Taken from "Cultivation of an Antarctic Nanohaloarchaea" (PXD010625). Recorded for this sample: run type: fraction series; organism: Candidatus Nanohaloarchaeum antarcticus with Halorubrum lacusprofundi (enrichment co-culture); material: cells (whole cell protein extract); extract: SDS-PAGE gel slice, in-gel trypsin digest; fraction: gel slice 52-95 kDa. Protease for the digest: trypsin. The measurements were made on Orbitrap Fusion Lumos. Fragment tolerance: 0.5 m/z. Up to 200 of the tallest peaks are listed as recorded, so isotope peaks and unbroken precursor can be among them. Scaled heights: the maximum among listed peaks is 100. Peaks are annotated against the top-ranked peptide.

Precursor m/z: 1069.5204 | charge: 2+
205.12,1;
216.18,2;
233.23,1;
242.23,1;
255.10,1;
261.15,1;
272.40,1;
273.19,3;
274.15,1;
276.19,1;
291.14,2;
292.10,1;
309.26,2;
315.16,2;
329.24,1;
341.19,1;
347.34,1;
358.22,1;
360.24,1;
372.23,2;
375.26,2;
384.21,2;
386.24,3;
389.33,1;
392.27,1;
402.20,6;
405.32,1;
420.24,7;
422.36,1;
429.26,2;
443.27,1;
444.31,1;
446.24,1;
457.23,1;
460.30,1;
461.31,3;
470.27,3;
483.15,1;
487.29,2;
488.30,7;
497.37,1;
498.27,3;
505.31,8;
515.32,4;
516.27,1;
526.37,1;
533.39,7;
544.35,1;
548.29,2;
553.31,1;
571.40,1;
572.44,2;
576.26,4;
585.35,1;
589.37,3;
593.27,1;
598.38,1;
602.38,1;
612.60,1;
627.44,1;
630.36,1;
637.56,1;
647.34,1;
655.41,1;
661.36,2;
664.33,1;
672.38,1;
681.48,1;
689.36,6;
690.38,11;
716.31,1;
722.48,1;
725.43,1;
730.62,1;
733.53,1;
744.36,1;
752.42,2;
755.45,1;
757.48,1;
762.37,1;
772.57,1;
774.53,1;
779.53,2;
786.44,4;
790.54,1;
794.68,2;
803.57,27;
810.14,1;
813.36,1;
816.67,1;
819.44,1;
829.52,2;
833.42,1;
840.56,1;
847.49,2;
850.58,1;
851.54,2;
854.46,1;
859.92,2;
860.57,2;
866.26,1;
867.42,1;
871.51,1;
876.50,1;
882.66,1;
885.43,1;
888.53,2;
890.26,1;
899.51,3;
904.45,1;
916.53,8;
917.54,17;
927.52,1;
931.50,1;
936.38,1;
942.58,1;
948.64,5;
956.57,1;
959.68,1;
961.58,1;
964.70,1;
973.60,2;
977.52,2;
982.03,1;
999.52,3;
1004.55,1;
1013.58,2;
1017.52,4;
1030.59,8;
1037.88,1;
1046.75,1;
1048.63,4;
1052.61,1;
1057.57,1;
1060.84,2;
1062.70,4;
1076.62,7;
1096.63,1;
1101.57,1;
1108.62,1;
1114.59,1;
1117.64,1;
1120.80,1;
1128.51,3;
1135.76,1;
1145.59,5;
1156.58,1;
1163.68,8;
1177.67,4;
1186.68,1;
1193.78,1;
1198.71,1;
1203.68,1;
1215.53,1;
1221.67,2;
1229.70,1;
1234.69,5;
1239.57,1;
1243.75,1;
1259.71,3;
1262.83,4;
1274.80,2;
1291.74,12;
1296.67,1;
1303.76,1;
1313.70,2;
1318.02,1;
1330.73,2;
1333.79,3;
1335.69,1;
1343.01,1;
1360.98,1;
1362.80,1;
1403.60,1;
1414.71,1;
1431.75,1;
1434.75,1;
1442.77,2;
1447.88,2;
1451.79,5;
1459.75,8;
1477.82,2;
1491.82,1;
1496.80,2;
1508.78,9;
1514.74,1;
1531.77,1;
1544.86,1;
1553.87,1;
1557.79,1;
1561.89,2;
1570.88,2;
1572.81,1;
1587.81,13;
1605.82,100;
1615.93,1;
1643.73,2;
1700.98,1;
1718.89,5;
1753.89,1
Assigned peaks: b4-H2O+ 402.20 | b4+ 420.24 | y4+ 461.31 | a5+ 505.31 | b5-H2O+ 515.32 | b5+ 533.39 | y5+ 589.37 | y6+ 690.38 | y7-NH3+ 786.44 | y7+ or y15++ 803.57 | b8+ 847.49 | y16++ 859.92 | y8-H2O+ 899.51 | y8+ 917.54 | y9+ 1030.59 | y10+ 1177.67 | b12+ 1221.67 | y11+ 1234.69 | y12+ 1291.74 | y13+ 1451.79 | y14+ 1508.78 | y15-H2O+ 1587.81 | y15+ 1605.82 | y16+ 1718.89
First choice: FGSQLPGC[Carbamidomethyl]GGFINITQNAEK, 0.99
PTMs: carbamidomethylation on C8
Elemental formula: C93H144N26O30S
Monoisotopic mass: 2137.0262 Da
Backbone bonds with an ion: 12 of 19
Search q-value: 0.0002
Observed mass: 2137.026 Da